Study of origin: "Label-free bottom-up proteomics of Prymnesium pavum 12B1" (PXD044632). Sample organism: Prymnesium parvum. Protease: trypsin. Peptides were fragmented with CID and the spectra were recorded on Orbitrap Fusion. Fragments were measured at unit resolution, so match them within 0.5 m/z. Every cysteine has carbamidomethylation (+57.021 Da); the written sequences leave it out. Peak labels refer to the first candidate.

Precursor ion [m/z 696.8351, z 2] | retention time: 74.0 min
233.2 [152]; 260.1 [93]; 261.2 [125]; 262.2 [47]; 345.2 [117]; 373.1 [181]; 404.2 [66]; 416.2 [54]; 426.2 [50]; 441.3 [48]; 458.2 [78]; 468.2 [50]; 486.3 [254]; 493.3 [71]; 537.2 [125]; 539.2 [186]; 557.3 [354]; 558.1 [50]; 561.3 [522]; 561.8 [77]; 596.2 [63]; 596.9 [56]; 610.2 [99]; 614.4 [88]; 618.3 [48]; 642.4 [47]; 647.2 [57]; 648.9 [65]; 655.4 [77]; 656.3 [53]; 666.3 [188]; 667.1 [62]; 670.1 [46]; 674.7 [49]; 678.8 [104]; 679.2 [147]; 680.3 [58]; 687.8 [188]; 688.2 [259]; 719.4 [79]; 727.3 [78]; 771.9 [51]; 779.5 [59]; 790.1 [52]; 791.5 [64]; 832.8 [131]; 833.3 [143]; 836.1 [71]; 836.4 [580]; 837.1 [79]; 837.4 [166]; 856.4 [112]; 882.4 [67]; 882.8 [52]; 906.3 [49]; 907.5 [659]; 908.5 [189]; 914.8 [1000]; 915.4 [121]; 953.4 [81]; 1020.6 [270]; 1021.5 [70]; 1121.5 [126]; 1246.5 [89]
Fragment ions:
* 260.1 = b3
* 345.2 = a4
* 373.1 = b4
* 458.2 = a5
* 468.2 = b5-H2O
* 486.3 = b5
* 537.2 = y4
* 539.2 = b6-H2O
* 557.3 = b6
* 558.1 = b6 13C
* 614.4 = b7
* 666.3 = y5
* 687.8 = precursor-H2O++
* 727.3 = b8
* 779.5 = y6
* 836.4 = y7
* 856.4 = b9
* 907.5 = y8
* 908.5 = y8 13C
* 1020.6 = y9
* 1021.5 = y9 13C
* 1246.5 = b12
Assignment: SGDIIAGLECTEK
Confidence: confident, 99%
Chemical formula: C57H97N15O23S
Bonds covered: 8 of 12
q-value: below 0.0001
Protein: GMP synthase (glutamine-hydrolyzing) (AB1Y20_015464, A0AB34K0I9)
Protein positions: 147-159
Taxon: Prymnesium parvum
Residues whose order the peaks leave open: S1-D3, C10-E12